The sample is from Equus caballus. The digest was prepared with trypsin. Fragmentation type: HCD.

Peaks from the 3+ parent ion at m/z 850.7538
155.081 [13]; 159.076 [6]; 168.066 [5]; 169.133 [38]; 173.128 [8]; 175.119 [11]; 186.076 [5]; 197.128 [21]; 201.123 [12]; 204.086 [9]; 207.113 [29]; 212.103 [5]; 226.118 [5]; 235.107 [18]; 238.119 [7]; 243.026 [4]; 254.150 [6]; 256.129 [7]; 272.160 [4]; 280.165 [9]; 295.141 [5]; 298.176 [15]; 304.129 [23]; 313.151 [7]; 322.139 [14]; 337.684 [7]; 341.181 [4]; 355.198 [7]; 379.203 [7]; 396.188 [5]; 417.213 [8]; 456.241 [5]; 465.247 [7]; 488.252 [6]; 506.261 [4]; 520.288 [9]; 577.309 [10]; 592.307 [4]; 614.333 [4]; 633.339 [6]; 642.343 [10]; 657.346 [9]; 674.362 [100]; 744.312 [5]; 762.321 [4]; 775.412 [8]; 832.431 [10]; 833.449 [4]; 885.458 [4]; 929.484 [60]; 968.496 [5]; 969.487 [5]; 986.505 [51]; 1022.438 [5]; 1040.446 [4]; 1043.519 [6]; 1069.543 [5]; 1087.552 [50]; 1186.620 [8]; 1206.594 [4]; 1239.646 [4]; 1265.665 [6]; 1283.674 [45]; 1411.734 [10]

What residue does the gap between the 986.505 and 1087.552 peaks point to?
Delta = 101.047; match: threonine (T) (residue mass 101.048).

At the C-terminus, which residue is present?
Arginine (R)

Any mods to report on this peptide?
The answer is no.

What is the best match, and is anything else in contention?
SFSLASSSDTGVGAPVTGPGTPGPFTR (0.99)

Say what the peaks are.
175.119: y1
520.288: y4
577.309: y5
674.362: y6
337.684: y6(2+)
775.412: y7
832.431: y8
929.484: y9
465.247: y9(2+)
986.505: y10
1087.552: y11
1186.620: y12
1283.674: y13
642.343: y13(2+)
1411.734: y15
235.107: b2
322.139: b3
506.261: b5
1040.446: b11
379.203: y7-H2O(2+)
456.241: y9-H2O(2+)
968.496: y10-H2O
969.487: y10-NH3
1069.543: y11-H2O
1265.665: y13-H2O
633.339: y13-H2O(2+)
304.129: b3-H2O
417.213: b4-H2O
488.252: b5-H2O
1022.438: b11-H2O
207.113: a2
155.081: int GP
159.076: int AS
169.133: int PV-CO
173.128: int SL-CO
197.128: int PV
201.123: int SL
212.103: int GPG
226.118: int GAP
238.119: int TGP-H2O
254.150: int SLA-H2O
256.129: int TGP
272.160: int SLA
280.165: int PVT-H2O
298.176: int PVT
313.151: int TGPG
355.198: int PVTG

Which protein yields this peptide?
Chitotriosidase-1 (CHIT1, F7AJP3), residues 270 to 296 (other genes whose proteins hold it: 2).